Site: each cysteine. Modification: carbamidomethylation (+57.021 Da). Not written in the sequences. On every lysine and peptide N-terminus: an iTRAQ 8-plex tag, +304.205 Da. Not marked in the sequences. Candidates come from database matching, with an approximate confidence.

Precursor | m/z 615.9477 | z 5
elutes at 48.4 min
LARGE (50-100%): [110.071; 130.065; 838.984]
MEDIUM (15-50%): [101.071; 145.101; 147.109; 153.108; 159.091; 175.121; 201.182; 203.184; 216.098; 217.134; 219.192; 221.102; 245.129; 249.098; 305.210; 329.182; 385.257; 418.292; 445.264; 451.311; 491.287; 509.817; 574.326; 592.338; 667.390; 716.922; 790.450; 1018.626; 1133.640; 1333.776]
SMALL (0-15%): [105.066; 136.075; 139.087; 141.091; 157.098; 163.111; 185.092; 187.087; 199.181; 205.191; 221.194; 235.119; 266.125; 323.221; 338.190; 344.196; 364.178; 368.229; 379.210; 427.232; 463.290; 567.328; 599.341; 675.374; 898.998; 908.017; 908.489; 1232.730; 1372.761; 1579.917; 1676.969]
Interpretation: WTTSQLLQHPFVTVDSNKPIR
Match probability: 99%
Mods: only the fixed ones
Calculated monoisotopic mass: 3074.7127 Da
Bond coverage: 12 of 20
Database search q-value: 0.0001
Order not fixed by the main ion series: T3-Q5, L6-H9, S16-K18, P19-I20
Ions assigned: 175.121 y1; 385.257 y3; 1018.626 y6; 509.817 y6++; 1133.640 y7; 567.328 y7++; 1232.730 y8; 1333.776 y9; 667.390 y9++; 445.264 y9+++; 716.922 y10++; 1579.917 y11; 790.450 y11++; 1676.969 y12; 838.984 y12++; 491.287 b1; 592.338 b2; 908.489 b5; 368.229 y3-NH3; 898.998 y13-NH3++; 574.326 b2-H2O; 675.374 b3-H2O; 463.290 a1; 216.098 internal SQ; 217.134 internal PF-CO; 235.119 internal HP; 245.129 internal PF; 266.125 internal QH; 329.182 internal SQL; 344.196 internal PFV; 379.210 internal LQH; 101.071 immonium Q; 110.071 immonium H; 159.091 immonium W; 305.210 whole tag

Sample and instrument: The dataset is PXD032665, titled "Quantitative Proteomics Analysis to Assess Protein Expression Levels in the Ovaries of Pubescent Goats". Sample species: Capra hircus. Sample details: strain: Anhui white goat; material: ovary; itraq mix: prepubertal and pubertal ovaries. Proteins were digested with trypsin. Acquisition was done on Q Exactive HF.